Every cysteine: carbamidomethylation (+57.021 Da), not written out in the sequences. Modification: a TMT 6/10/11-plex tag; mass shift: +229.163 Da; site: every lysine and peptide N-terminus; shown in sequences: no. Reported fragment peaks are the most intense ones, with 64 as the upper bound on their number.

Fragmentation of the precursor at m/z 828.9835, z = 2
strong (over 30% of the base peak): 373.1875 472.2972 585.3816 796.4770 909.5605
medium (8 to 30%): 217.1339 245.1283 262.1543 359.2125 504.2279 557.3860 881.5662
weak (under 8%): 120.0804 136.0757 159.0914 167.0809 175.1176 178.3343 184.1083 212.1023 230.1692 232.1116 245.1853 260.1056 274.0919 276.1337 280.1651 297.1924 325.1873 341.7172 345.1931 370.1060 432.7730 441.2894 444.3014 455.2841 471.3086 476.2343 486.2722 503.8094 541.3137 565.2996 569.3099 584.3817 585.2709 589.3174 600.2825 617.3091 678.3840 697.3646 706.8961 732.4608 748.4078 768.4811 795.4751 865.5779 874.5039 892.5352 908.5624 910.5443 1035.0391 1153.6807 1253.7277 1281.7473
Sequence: ELIPNIPFQMLL (confident)
Modifications: only the fixed ones; Precursor error: +0.1 ppm; Intensity explained: 85%; Protein: Pyruvate carboxylase, mitochondrial (PC, P11498); Protein positions: 632-643; Protein's organism: Homo sapiens; Measured neutral mass: 1655.952 Da
Assigned peaks: imm F at 120.0804, int PN-CO at 184.1083, int PN at 212.1023, int PF-CO at 217.1339, cleaved tag at 230.1692, int QM-CO at 232.1116, int PF at 245.1283, y2 at 245.1853, int QM at 260.1056, int FQ at 276.1337, int IPN at 325.1873, b1 at 359.2125, int PFQ at 373.1875, a2 at 444.3014, b2 at 472.2972, y4-H2O at 486.2722, int PFQM at 504.2279, a3 at 557.3860, int PNIPF at 569.3099, b3 at 585.3816, int PFQML at 617.3091, int PNIPFQ at 697.3646, y6 at 748.4078, a5 at 768.4811, b5 at 796.4770, a6 at 881.5662, b6-NH3 at 892.5352, b6 at 909.5605, b8 at 1153.6807, b9 at 1281.7473

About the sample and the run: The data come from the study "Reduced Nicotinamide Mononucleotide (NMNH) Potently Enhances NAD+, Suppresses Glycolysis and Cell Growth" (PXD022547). The sample was obtained from Homo sapiens. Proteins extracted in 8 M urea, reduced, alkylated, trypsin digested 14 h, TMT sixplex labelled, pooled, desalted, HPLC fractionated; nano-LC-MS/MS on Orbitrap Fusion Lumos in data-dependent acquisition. Digestion was done with trypsin. Fragment spectra were generated by HCD and measured on Orbitrap Fusion Lumos.